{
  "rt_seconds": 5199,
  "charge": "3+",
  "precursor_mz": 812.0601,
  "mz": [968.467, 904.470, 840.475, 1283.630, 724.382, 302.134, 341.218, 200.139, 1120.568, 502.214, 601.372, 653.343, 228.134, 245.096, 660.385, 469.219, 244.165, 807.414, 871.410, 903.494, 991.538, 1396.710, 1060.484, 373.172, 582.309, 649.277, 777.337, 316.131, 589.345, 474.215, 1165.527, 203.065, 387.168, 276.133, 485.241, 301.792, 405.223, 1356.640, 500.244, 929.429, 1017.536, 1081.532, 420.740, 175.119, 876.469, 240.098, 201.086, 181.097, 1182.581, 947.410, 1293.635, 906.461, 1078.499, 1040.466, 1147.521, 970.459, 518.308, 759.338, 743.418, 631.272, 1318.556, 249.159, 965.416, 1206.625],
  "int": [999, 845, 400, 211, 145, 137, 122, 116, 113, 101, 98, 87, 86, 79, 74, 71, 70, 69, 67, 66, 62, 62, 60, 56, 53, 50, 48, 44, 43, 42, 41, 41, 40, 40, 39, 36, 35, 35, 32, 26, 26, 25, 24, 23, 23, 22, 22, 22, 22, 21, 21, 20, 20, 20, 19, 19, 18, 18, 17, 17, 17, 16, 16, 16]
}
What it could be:
* SDVAEFQSTLSSTLPM[Oxidation]AAIFM[Oxidation]R: 0.99
Calculated mass: 2433.1556 Da
Share of listed intensity explained: 65%
Source protein: Uncharacterized protein (SMACR_02913, A0A8S9A1I0)
Residues: 23-44
Observed mass: 2433.158 Da
Interpreted peaks: 175.119 is y1, 469.219 is y3, 582.309 is y4, 653.343 is y5, 724.382 is y6, 871.410 is y7, 968.467 is y8, 1081.532 is y9, 1182.581 is y10, 1356.640 is y12, 203.065 is b2, 302.134 is b3, 373.172 is b4, 502.214 is b5, 649.277 is b6, 777.337 is b7, 965.416 is b9, 1078.499 is b10, 1165.527 is b11, 405.223 is y3-CH4SO, 518.308 is y4-CH4SO, 589.345 is y5-CH4SO, 807.414 is y7-CH4SO, 904.470 is y8-CH4SO, 631.272 is b6-H2O, 759.338 is b7-H2O, 947.410 is b9-H2O, 1060.484 is b10-H2O, 1147.521 is b11-H2O, 474.215 is a5, 201.086 is internal AE, 245.096 is internal PM[Oxidation], 276.133 is internal FQ, 316.131 is internal PM[Oxidation]A, 387.168 is internal PM[Oxidation]AA
Apparently also in the isolation window: NLLYEDFQPFLPK (2+), giving 228.134 is b2, 244.165 is y2, 341.218 is b3, 1120.568 is y9, 1283.630 is y10, 1396.710 is y11

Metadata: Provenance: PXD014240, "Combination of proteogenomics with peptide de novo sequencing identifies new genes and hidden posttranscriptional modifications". The material is from Sordaria macrospora. Recorded for this sample: strain: R19027 (wild type); genotype: wild type; genome: PRJNA391581; material: mycelium; time: 7 days; medium: BMM liquid medium; method: trypsin digestion, pH 8. Digestion enzyme: trypsin.